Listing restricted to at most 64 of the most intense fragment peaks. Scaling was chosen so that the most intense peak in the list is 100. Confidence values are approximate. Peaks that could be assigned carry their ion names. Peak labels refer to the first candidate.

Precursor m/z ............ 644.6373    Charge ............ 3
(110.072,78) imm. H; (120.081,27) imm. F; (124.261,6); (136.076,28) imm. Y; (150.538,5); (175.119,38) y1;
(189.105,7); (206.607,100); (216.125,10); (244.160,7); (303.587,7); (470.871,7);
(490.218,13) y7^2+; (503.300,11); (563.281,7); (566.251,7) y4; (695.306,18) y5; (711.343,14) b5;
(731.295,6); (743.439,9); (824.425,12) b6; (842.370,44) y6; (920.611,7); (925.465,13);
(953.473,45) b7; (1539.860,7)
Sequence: RVEYYLEHFEEFDR
Match probability: 0.99
Modified residues: none; Formula: C89H122N22O27; Explained intensity: 61%; Protein: Vitamin B12-dependent ribonucleoside-diphosphate reductase (rnr, E7FHX6); Protein positions: 175-188; Organism: Pyrococcus furiosus

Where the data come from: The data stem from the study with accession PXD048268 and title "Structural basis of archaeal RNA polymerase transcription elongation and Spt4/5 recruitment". Species of origin: Pyrococcus furiosus. Recorded for this sample: strain: HisOnly; material: His-tag affinity eluate from cell lysate; genotype: plasmid expressing 6xHis-tag only; treatment: pulldown bait: His-tag only (control); time: 12 hours growth; medium: half-strength SME with yeast extract, peptone, pyruvate; setting: 95 °C, anaerobic. Proteolysis was carried out with trypsin. Instrument of acquisition: Q Exactive HF.